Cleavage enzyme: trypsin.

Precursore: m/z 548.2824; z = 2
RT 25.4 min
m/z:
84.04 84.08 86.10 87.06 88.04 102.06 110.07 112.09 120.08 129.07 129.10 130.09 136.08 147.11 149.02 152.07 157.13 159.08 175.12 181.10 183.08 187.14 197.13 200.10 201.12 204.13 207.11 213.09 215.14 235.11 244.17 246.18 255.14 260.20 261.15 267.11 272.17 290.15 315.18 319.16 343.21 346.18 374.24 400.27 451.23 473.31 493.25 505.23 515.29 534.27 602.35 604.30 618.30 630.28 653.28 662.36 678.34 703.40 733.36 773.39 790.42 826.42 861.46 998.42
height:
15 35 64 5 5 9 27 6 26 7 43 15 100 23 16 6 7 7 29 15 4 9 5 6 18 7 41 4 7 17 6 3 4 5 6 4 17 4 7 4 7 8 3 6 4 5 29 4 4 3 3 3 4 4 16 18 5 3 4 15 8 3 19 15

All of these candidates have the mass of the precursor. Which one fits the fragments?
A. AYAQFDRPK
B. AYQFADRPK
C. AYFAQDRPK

Answer: A
b and y ion matches: 8 for A, 6 for B and 6 for C.

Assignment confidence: 99%
Peak labels: [(147.11, "y1"), (244.17, "y2"), (400.27, "y3"), (515.29, "y4"), (662.36, "y5"), (790.42, "y6"), (861.46, "y7"), (235.11, "b2"), (129.10, "y1-18"), (130.09, "y1-17"), (773.39, "y6-17"), (207.11, "a2"), (84.04, "Q-17 immonium"), (84.08, "K-17 immonium"), (88.04, "D immonium"), (112.09, "R-17 immonium"), (120.08, "F immonium"), (136.08, "Y immonium")]